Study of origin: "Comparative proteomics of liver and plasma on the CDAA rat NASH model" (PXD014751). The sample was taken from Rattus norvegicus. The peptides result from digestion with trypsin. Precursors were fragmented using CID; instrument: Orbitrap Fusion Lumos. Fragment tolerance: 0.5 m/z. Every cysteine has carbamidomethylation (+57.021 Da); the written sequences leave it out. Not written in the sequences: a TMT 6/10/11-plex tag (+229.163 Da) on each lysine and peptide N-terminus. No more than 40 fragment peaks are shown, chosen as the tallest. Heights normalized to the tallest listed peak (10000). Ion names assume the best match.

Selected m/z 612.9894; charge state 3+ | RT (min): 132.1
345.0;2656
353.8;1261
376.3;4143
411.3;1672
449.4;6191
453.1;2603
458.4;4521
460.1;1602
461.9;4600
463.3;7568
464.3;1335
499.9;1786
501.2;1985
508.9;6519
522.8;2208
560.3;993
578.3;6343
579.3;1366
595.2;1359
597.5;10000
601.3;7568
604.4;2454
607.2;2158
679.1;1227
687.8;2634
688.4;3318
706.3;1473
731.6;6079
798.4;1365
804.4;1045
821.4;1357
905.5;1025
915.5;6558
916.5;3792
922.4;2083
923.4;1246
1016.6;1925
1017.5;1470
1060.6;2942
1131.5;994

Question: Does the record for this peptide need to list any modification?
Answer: The answer is no.

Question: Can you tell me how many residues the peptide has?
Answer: 13 residues.

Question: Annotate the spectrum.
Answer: y(1) +K = 376.3; y(2) +S = 463.3; y(3) +D = 578.3; y(4) +Q = 706.3; y(4)²⁺ = 353.8; y(5) +D = 821.4; y(5)²⁺ = 411.3; y(6) +T = 922.4; y(6)²⁺ = 461.9; b(3) +DGV = 501.2; b(7) = 915.5; b(7)²⁺ = 458.4; b(8) +T = 1016.6; b(8)²⁺ = 508.9; b(9) +D = 1131.5; b(11)²⁺ +QD = 687.8; b(12)²⁺ +S = 731.6; y(3)-H2O = 560.3; y(5)-NH3 = 804.4; y(6)-NH3 = 905.5; b(6)-H2O = 798.4; b(7)-H2O²⁺ = 449.4; b(8)-H2O²⁺ = 499.9; parent-H2O³⁺ = 607.2; y(2) M+1 = 464.3; y(3) M+1 = 579.3; b(7) M+1 = 916.5; y(6) M+1 = 923.4; b(8) M+1 = 1017.5

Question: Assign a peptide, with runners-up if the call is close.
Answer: DGVLDSVTDQDSK
Probability: 99%
Other contenders: -